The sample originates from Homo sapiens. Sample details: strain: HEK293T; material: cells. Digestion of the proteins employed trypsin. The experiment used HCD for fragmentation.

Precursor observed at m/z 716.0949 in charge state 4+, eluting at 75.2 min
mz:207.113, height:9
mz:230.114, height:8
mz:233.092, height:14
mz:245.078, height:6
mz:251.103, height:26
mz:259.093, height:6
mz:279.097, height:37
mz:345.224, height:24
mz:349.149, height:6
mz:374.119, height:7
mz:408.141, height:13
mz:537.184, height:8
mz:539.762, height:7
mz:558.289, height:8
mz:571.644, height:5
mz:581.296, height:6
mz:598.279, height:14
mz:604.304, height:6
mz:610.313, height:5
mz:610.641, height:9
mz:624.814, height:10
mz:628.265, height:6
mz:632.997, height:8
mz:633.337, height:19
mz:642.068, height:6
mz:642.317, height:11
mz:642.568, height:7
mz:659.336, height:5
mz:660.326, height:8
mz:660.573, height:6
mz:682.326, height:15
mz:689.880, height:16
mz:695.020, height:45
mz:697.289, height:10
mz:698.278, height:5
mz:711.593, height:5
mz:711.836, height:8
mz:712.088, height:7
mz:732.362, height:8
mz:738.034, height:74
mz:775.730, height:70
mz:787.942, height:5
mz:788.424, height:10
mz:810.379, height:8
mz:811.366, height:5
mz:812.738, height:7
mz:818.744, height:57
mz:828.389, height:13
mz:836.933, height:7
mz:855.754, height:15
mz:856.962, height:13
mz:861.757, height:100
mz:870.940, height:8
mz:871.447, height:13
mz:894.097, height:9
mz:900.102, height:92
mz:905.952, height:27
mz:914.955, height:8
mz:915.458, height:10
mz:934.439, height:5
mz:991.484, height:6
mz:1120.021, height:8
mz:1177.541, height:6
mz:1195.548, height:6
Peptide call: YDEELEGERPHSFRLEQGGTADGLR
Certainty: good, 90%
Other contenders: none
Elemental formula: C121H185N37O44
Calculated monoisotopic mass: 2860.3376 Da
Share of listed intensity explained: 64%
Order taken from the database: G7-E8, P10-D22, G23-R25
Peaks accounted for:
345.224 y(3)
870.940 y(16)²⁺
632.997 y(17)³⁺
695.020 y(19)³⁺
738.034 y(20)³⁺
775.730 y(21)³⁺
818.744 y(22)³⁺
861.757 y(23)³⁺
900.102 y(24)³⁺
279.097 b(2)
408.141 b(3)
537.184 b(4)
251.103 a(2)
711.593 precursor-H2O⁴⁺
711.836 precursor-NH3⁴⁺
230.114 int(GTA)
245.078 int(DE)
259.093 int(EE)
374.119 int(DEE)
633.337 y(17)³⁺ iso1
712.088 precursor-NH3⁴⁺ iso1
871.447 y(16)²⁺ iso1